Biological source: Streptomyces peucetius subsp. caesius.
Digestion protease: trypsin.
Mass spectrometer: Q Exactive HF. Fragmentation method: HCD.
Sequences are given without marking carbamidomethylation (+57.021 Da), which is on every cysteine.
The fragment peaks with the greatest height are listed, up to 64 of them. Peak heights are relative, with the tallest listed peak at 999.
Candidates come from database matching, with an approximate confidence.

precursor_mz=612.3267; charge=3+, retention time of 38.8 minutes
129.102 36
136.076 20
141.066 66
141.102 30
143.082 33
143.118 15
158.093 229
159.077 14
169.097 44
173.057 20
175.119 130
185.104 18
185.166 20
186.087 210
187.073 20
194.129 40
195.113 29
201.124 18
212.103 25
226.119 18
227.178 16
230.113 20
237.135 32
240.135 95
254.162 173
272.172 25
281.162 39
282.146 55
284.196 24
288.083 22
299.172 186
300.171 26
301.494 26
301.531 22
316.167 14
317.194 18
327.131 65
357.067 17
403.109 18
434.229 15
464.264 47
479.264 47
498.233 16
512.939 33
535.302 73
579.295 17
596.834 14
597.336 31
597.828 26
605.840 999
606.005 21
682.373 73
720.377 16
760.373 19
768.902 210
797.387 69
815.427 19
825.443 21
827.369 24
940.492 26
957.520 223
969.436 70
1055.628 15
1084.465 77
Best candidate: NAIPNDPRPPMVTSGLR
Certainty: probable
Also possible: none found
Mods: none; Molecular formula: C78H131N25O24S; Monoisotopic mass: 1833.9520 Da; Precursor mass error: +3.4 ppm; Explained intensity: 66%; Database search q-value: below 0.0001; Measured neutral mass: 1833.958 Da; Residues the ladder does not order: N1-A2, N5-D6, P7-R8, P9-L16
Interpreted peaks: [(605.840, "y11 2+"), (158.093, "a2"), (957.520, "y9"), (186.087, "b2"), (768.902, "y14 2+"), (299.172, "b3"), (254.162, "int. PR"), (175.119, "y1"), (327.131, "int. PND"), (282.146, "b3-NH3"), (479.264, "y9 2+"), (281.162, "b3-H2O"), (512.939, "y14 3+"), (195.113, "int. PP"), (940.492, "y9-NH3"), (212.103, "int. PN"), (825.443, "y15 2+"), (201.124, "int. VT"), (720.377, "y13 2+"), (596.834, "y11-H2O 2+")]